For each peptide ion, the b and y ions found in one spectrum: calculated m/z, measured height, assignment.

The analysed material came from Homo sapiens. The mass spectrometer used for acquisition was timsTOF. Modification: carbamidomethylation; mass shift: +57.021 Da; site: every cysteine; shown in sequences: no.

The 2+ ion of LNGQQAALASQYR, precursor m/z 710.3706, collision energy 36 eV
338.182 36 y2
466.241 36 y3
553.273 34 y4
612.310 70 b6
624.310 78 y5
737.394 55 y6
808.431 67 y7
879.468 100 y8
1007.527 90 y9
1135.585 27 y10

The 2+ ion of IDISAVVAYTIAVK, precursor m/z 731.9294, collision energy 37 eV
229.118 79 b2
317.218 27 y3
342.202 63 b3
429.234 53 b4
430.302 78 y4
500.271 91 b5
531.350 64 y5
599.340 54 b6
694.413 94 y6
698.408 21 b7
765.451 38 y7
864.519 100 y8
932.509 62 b9
963.587 43 y9
1034.625 46 y10
1121.656 70 y11
1234.741 38 y12
1349.767 17 y13

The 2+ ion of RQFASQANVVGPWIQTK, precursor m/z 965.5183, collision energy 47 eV
376.219 94 y3
432.235 100 b3
489.303 53 y4
675.382 92 y5
718.363 92 b6
772.435 95 y6
789.400 28 b7
829.457 72 y7
903.443 89 b8
928.525 52 y8
1002.512 70 b9
1101.580 83 b10
1158.601 56 b11
1554.818 67 b14

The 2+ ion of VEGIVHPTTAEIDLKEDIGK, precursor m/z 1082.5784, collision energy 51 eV
317.218 49 y3
399.224 93 b4
498.292 38 b5
561.288 42 y5
635.351 100 b6
689.383 31 y6
802.467 6 y7
833.452 17 b8
1005.536 27 b10

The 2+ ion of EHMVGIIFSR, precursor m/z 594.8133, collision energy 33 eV
398.149 45 b3
497.218 74 b4
522.303 100 y4
554.239 39 b5
667.323 31 b6
692.409 58 y6
780.407 6 b7
791.477 98 y7
922.518 35 y8

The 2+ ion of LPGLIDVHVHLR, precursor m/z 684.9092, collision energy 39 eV
268.166 40 b3
288.203 47 y2
381.250 52 b4
425.262 47 y3
494.334 20 b5
524.330 41 y4
609.361 37 b6
661.389 90 y5
708.429 12 b7
760.458 100 y6
875.485 50 y7
988.569 35 y8
1101.653 52 y9
1158.674 46 y10
1255.727 28 y11

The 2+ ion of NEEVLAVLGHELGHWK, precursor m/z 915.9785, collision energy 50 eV
244.093 93 b2
333.192 30 y2
373.135 100 b3
470.251 45 y3
472.204 39 b4
527.273 48 y4
585.288 25 b5
640.357 31 y5
656.325 52 b6
755.393 62 b7
769.399 44 y6
906.458 51 y7
963.480 66 y8
1076.564 57 y9
1175.632 7 y10
1191.600 20 b11
1246.669 46 y11
1359.753 15 y12

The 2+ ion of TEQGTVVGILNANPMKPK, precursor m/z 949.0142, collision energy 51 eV
359.156 24 b3
372.261 87 y3
517.225 60 b5
600.354 100 y5
616.294 58 b6
714.397 57 y6
715.362 79 b7
772.384 45 b8
785.434 63 y7
899.477 77 y8
1012.561 11 y9
1125.645 91 y10
1182.666 13 y11
1281.735 61 y12
1538.872 35 y15

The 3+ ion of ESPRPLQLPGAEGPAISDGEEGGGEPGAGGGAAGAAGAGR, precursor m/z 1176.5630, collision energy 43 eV
470.236 43 b4
549.276 70 y15++
630.332 30 y8
701.369 34 y9
807.436 100 b16++
808.431 39 b7
815.412 55 y11
921.515 67 b8
957.912 32 y24++
1097.545 6 y15
1127.010 69 y28++
1151.551 50 b24++
1216.072 30 b25++
1328.628 68 b28++
1397.652 35 y19

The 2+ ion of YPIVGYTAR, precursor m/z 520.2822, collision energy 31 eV
261.123 42 b2
347.204 27 y3
374.207 49 b3
510.267 25 y4
567.289 64 y5
666.357 100 y6
779.441 25 y7
794.408 21 b7
876.494 43 y8